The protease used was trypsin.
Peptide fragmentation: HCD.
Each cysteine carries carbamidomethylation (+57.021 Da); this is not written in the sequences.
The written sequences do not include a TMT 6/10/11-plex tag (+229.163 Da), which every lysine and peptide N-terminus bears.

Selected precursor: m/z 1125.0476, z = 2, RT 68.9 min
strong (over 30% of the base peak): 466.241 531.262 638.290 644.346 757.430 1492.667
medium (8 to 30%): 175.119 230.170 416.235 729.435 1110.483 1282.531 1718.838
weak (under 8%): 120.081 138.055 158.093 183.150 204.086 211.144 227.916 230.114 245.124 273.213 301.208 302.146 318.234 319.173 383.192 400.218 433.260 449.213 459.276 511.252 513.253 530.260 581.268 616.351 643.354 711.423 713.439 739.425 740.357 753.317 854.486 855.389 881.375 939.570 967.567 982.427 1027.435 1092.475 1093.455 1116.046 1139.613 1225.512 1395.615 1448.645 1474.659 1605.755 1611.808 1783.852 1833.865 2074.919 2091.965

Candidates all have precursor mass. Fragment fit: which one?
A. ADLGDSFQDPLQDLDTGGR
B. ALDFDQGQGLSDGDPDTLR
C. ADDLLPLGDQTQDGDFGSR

Answer: C
Matched b and y ions by option: 4 for A, 2 for B and 26 for C.

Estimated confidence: very strong, 99%
Assignments: 175.119 y1; 319.173 y3; 466.241 y4; 581.268 y5; 638.290 y6; 753.317 y7; 881.375 y8; 982.427 y9; 1110.483 y10; 1225.512 y11; 1282.531 y12; 1395.615 y13; 1492.667 y14; 1605.755 y15; 1718.838 y16; 1833.865 y17; 301.208 b1; 416.235 b2; 531.262 b3; 644.346 b4; 757.430 b5; 854.486 b6; 967.567 b7; 1139.613 b9; 1611.808 b13; 1783.852 b15; 158.093 y1-NH3; 245.124 y2-NH3; 302.146 y3-NH3; 449.213 y4-NH3; 1092.475 y10-H2O; 1093.455 y10-NH3; 1474.659 y14-H2O; 513.253 b3-H2O; 739.425 b5-H2O; 273.213 a1; 616.351 a4; 729.435 a5; 939.570 a7; 1116.046 precursor-H2O++; 183.150 int LP-CO; 211.144 int LP; 230.114 int QT; 383.192 int PLGD; 511.252 int PLGDQ; 120.081 imm F; 230.170 tag ion